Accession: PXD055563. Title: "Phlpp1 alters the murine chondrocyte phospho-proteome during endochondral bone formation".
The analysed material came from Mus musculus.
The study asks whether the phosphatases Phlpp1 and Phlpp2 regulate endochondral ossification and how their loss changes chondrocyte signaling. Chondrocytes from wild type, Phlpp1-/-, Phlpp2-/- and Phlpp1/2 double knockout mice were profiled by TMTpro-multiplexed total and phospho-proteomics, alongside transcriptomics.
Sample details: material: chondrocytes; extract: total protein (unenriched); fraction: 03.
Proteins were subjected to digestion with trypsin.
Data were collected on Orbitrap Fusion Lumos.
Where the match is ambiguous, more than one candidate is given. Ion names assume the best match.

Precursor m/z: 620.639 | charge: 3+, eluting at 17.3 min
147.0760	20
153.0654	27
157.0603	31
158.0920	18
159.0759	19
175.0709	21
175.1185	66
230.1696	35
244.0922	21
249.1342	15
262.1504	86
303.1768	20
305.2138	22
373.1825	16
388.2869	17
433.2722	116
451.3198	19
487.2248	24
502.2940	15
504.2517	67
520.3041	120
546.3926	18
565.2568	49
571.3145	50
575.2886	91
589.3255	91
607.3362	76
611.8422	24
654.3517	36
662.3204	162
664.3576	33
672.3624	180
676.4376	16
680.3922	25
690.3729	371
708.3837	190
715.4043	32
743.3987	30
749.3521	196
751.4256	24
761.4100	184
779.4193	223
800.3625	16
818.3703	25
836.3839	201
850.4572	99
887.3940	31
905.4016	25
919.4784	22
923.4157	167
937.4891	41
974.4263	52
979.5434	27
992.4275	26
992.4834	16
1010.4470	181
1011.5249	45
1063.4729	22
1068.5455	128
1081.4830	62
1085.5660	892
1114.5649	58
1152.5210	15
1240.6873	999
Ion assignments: 175.1185 [y(1)], 303.1768 [y(3)], 504.2517 [y(5)], 575.2886 [y(6)], 662.3204 [y(7)], 749.3521 [y(8)], 836.3839 [y(9)], 923.4157 [y(10)], 1010.4470 [y(11)], 1081.4830 [y(12)], 1152.5210 [y(13)], 433.2722 [b(1)], 520.3041 [b(2)], 607.3362 [b(3)], 708.3837 [b(4)], 779.4193 [b(5)], 850.4572 [b(6)], 937.4891 [b(7)], 158.0920 [y(1)-NH3], 373.1825 [y(4)-NH3], 487.2248 [y(5)-NH3], 818.3703 [y(9)-H2O], 905.4016 [y(10)-H2O], 1063.4729 [y(12)-H2O], 502.2940 [b(2)-H2O], 589.3255 [b(3)-H2O], 690.3729 [b(4)-H2O], 761.4100 [b(5)-H2O], 919.4784 [b(7)-H2O], 680.3922 [a(4)], 751.4256 [a(5)], 147.0760 [SS-CO internal], 157.0603 [SS-H2O internal], 159.0759 [AS internal], 175.0709 [SS internal], 305.2138 [whole tag]
Shortlist:
  (+304.21)-QSSTAASSSSSANSGAR (99%)
Molecular formula: C65[13C]7H123N23[15N]2O32 | Share of listed intensity explained: 51% | Bond coverage: 14 of 16 | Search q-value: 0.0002 | Source protein: Protein shisa-2 homolog (Shisa2, Q8QZV2) | Protein's organism: Mus musculus | Observed mass: 1858.895 Da | Residues whose order the peaks leave open: N13-S14, G15-A16